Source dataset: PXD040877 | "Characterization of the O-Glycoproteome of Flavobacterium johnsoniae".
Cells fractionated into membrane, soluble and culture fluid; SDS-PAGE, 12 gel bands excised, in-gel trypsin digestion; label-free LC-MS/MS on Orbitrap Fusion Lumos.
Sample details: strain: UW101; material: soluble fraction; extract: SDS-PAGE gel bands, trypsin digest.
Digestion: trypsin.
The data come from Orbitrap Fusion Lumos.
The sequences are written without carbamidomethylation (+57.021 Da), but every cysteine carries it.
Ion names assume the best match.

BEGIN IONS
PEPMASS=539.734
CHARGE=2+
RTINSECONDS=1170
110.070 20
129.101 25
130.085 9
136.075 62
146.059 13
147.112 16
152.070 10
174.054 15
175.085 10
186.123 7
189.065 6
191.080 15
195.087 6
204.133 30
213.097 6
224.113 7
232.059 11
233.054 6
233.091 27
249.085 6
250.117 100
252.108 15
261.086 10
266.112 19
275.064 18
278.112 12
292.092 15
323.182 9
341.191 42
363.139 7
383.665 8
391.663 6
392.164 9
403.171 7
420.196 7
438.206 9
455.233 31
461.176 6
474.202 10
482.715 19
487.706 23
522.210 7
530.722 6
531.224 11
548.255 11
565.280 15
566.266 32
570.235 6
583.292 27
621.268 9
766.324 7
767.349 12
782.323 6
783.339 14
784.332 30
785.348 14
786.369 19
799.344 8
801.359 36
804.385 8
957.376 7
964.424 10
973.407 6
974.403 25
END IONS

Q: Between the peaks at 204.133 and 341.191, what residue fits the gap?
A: The separation is 137.058, consistent with histidine (H) at residue mass 137.059.

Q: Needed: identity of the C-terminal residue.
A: Lysine, symbol K.

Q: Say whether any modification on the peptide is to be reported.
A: Yes. What should be reported: dioxidation on W3.

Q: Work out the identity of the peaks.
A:
immonium H	110.070
y1-H2O	129.101
y1-NH3	130.085
immonium Y	136.075
y1	147.112
y2-H2O	186.123
internal-HG	195.087
y2	204.133
internal-NH-CO	224.113
a2	250.117
internal-NH	252.108
b2-NH3	261.086
b2	278.112
y3-H2O	323.182
y3	341.191
y4-NH3	438.206
y4	455.233
internal-W(diox)QN	461.176
y7-NH3++	474.202
y7++	482.715
p-NH3++	531.224
y5-NH3	566.266
y5	583.292
y6-NH3	784.332
y6	801.359
y7	964.424

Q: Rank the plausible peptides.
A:
* NYW(diox)QNHGK (0.90)

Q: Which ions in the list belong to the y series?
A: y1, y2, y3, y4, y5, y6 and y7.

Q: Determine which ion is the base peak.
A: The ion a2 accounts for m/z 250.117: the first 2 residues (NY), charge 1+, minus CO.

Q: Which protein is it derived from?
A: Aminopeptidase N-like protein peptidase family M1 (Fjoh_4868, A5FA98), residues 49 to 56.